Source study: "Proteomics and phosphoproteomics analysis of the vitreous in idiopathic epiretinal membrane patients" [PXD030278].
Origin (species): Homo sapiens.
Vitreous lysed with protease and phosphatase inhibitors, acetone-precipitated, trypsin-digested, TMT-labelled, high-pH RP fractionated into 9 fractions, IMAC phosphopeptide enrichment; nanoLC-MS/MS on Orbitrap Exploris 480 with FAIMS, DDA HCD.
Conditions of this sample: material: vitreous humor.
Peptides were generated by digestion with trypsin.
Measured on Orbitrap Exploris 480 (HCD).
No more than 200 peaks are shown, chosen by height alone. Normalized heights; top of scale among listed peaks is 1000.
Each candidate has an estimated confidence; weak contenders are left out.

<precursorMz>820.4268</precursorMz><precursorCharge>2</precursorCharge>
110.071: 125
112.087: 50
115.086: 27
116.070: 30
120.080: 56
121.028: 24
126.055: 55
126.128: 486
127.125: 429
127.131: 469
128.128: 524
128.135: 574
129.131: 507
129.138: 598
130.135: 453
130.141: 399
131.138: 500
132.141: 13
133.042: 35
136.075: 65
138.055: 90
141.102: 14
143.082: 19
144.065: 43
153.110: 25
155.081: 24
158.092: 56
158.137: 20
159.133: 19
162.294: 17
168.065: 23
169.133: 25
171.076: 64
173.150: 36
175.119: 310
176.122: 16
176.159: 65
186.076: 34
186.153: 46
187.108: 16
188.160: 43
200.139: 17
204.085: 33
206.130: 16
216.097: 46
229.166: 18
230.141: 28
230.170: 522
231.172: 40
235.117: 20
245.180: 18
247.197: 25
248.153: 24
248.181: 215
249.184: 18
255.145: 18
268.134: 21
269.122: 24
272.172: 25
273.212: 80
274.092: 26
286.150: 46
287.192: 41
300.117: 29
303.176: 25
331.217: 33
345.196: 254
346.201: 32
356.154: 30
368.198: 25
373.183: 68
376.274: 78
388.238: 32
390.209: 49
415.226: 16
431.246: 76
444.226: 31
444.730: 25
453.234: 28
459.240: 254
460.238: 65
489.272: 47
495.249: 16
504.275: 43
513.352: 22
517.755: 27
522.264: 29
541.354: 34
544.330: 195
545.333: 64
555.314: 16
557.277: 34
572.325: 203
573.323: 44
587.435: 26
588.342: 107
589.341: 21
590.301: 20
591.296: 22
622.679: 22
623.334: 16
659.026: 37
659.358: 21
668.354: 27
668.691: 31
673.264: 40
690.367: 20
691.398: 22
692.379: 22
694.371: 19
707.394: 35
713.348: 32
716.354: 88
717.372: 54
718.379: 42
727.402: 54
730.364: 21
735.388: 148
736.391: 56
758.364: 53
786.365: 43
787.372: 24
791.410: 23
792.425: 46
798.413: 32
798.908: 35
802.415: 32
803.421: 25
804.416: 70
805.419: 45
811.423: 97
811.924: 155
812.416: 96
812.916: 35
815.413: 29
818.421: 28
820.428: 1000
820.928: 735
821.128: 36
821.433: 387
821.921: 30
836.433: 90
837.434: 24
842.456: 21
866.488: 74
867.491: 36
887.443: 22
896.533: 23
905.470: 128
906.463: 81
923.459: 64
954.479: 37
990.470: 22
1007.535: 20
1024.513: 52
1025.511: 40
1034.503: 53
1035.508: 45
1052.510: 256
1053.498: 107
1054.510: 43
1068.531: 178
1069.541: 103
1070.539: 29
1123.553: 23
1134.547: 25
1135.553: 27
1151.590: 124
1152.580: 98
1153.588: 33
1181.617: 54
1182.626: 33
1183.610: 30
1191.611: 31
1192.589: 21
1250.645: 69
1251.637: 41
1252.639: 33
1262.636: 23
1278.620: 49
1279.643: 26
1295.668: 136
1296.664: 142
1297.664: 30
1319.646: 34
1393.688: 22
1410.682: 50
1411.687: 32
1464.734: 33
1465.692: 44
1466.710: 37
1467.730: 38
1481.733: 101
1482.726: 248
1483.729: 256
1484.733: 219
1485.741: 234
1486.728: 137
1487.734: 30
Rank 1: (+229.16)-DNIYTSEVVSQR
Confidence: near certain
Modifications: a TMT 6/10/11-plex tag on the N-terminus | Elemental formula: C67[13C]4H115N18[15N]O25 | Calculated monoisotopic mass: 1638.8416 Da | Matched intensity: 69% | Bond coverage: 11 of 11 | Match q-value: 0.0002 | Species: Homo sapiens | Observed mass: 1638.839 Da | Order not fixed by the main ion series: none
Marked peaks:
immonium R-NH3 112.087
reporter ion 126.128
reporter ion 127.125
reporter ion 127.131
reporter ion 128.128
reporter ion 128.135
reporter ion 129.131
reporter ion 129.138
reporter ion 130.135
reporter ion 130.141
reporter ion 131.138
reporter ion M+1 132.141
immonium Y 136.075
y1-NH3 158.092
y1 175.119
y1 M+1 176.122
internal VS 187.108
internal SQ 216.097
cleaved tag 230.170
cleaved tag M+1 231.172
y2-NH3 286.150
y2 303.176
b1 345.196
b1 M+1 346.201
y3-NH3 373.183
y3 390.209
a2 431.246
y8-H2O²⁺ 444.226
y8-H2O²⁺ M+1 444.730
y8²⁺ 453.234
b2 459.240
y4 489.272
a3 544.330
a3 M+1 545.333
b3 572.325
b3 M+1 573.323
y5 588.342
y5 M+1 589.341
a4 707.394
b4-H2O 717.372
b4-H2O M+1 718.379
b4 735.388
b4 M+1 736.391
y7 804.416
y7 M+1 805.419
parent-H2O²⁺ 811.423
parent-NH3²⁺ 811.924
b5-H2O 818.421
parent²⁺ 820.428
parent²⁺ M+1 820.928
parent²⁺ M+2 821.433
b5 836.433
b5 M+1 837.434
y8-H2O 887.443
y8 905.470
b6 923.459
a7 1024.513
a7 M+1 1025.511
b7-H2O 1034.503
b7-H2O M+1 1035.508
b7 1052.510
y9 1068.531
y9 M+1 1069.541
y9 M+2 1070.539
b8-NH3 1134.547
b8-NH3 M+1 1135.553
b8 1151.590
y10 1181.617
y10 M+1 1182.626
b9 1250.645
y11-NH3 1278.620
y11 1295.668
y11 M+1 1296.664
y11 M+2 1297.664
b10-H2O 1319.646